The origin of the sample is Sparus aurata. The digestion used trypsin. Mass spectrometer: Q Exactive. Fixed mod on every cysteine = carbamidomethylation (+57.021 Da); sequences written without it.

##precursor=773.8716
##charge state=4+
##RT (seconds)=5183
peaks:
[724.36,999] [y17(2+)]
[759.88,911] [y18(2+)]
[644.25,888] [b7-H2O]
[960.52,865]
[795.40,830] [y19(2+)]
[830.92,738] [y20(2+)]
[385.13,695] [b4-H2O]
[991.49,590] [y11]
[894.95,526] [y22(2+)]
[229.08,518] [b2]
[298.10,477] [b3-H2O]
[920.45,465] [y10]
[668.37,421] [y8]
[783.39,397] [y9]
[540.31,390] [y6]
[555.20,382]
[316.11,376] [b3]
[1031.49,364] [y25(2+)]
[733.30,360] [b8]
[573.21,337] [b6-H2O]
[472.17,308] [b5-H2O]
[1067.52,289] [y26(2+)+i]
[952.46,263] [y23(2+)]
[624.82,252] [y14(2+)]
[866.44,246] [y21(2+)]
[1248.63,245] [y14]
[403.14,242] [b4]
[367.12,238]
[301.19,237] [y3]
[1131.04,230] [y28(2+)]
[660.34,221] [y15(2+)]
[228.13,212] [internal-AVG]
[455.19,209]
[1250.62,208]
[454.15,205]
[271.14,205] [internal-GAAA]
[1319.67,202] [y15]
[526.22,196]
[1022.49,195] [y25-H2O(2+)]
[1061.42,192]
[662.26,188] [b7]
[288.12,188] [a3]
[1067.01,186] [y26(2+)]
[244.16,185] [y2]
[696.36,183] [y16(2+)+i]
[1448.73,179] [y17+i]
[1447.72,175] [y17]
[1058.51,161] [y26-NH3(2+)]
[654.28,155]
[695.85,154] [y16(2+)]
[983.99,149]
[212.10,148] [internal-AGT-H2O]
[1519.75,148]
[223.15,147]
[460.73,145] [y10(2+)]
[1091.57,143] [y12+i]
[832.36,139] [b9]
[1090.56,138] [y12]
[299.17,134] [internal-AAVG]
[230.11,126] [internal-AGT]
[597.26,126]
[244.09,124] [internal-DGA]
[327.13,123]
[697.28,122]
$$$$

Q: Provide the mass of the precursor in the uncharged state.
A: The calculation (m/z − 1.00728) × 4 returns 3091.457 Da.

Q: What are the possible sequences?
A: [Acetyl]-ADSSSTAAVGAAGTDGAAAAGAAGTVAHDGAPAAGPK
Posterior probability: 99%
Other candidates: n/a

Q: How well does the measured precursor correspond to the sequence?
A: The calculated m/z comes out at 773.8683, for an error of +4.2 ppm.

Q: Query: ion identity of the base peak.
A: Identity of m/z 724.36: y17(2+) - the last 17 residues (GAAGTVAHDGAPAAGPK), charge 2+.

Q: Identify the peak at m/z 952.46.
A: Peak m/z 952.46 -> y23(2+): the last 23 residues (DGAAAAGAAGTVAHDGAPAAGPK), charge 2+.